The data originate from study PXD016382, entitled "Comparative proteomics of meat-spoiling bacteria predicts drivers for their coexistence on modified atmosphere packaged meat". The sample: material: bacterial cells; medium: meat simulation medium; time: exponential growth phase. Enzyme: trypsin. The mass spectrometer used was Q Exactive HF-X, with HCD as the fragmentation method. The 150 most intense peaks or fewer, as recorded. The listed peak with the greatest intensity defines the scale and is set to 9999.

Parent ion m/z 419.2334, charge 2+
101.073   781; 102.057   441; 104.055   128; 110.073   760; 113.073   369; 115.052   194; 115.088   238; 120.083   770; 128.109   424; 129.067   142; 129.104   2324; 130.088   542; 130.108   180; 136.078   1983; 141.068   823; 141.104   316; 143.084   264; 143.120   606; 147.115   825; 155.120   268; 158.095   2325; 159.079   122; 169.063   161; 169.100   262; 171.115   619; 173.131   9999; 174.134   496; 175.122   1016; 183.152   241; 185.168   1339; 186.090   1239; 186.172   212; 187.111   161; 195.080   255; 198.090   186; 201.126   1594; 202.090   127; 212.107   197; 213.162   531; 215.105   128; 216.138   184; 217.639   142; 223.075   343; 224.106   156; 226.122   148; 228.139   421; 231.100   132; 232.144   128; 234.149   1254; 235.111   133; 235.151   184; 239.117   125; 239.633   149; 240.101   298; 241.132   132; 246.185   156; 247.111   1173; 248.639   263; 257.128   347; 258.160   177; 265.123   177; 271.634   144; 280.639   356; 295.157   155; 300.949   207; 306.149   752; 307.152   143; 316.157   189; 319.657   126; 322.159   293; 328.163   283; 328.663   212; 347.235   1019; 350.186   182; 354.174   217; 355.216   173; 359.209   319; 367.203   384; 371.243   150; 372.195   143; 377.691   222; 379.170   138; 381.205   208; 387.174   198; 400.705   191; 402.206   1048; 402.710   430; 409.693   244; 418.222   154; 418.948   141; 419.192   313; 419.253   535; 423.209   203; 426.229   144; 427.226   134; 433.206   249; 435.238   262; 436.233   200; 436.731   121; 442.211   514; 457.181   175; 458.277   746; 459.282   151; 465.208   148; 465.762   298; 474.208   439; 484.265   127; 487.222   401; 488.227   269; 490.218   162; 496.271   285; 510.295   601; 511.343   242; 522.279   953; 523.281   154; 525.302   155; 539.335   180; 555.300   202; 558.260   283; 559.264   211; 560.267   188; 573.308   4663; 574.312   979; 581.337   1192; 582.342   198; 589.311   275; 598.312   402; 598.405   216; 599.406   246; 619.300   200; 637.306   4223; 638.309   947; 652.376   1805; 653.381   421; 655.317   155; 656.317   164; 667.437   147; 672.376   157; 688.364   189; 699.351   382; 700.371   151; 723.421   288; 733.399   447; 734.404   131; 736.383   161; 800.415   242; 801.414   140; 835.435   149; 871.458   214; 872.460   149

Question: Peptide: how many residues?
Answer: 8 amino acid residues.

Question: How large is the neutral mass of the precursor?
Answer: The neutral mass is 836.452 Da, from (m/z − 1.00728) × 2.

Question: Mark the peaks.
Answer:
129.104	y1-H2O
130.088	y1-NH3
130.108	y1-H2O iso1
136.078	immonium Y
147.115	y1
158.095	a2
169.063	b2-NH3
186.090	b2
216.138	y2-H2O
234.149	y2
235.151	y2 iso1
239.117	b3-H2O
240.101	b3-NH3
257.128	b3
306.149	internal-AAY
307.152	internal-AAY iso1
328.163	b4
347.235	y3
474.208	b5-NH3
510.295	y4
581.337	y5
582.342	y5 iso1
652.376	y6
653.381	y6 iso1
723.421	y7

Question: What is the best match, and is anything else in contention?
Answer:
#1 NAAAYISK [very strong]

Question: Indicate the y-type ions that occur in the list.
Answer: y1, y2, y3, y4, y5, y6 and y7.

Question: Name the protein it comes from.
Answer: Metal ABC transporter substrate-binding protein (BTBSAS_40079, A0A1D2LM45, Brochothrix thermosphacta), residues 180 to 187.

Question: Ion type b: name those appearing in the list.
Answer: b2, b3 and b4.

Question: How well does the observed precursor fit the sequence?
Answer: The theoretical value, m/z 419.2269, yields a relative error of +15.5 ppm.